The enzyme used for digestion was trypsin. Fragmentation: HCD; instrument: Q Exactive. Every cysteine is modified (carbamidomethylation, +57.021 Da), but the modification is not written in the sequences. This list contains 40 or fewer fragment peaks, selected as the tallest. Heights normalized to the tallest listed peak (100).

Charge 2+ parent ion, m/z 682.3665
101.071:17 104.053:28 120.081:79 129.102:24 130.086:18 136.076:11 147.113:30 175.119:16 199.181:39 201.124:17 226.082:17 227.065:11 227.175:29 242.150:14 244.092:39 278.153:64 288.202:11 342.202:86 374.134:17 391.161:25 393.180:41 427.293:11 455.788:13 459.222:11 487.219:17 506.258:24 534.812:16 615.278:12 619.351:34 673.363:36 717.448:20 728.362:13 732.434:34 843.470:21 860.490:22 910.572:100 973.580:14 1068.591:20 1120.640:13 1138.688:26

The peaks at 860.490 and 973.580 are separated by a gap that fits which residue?
Spacing 113.090 -> leucine or isoleucine (L/I), residue mass 113.084.

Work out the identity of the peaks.
147.113  y1 +K
278.153  y2 +M
393.180  y3 +D
506.258  y4 +I
619.351  y5 +L
732.434  y6 +L
860.490  y7 +Q
973.580  y8 +L
1120.640  y9 +F
244.092  b2 +QD
391.161  b3 +F
129.102  y1-H2O
130.086  y1-NH3
843.470  y7-NH3
226.082  b2-H2O
227.065  b2-NH3
374.134  b3-NH3
487.219  b4-NH3
615.278  b5-NH3
728.362  b6-NH3
101.071  a1
673.363  precursor-H2O^2
199.181  int LL-CO
227.175  int LL
242.150  int LQ
342.202  int LID
104.053  Imm-M
120.081  Imm-F

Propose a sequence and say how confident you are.
QDFLQLLIDMK
Estimated confidence: firm, 99%
Also possible: n/a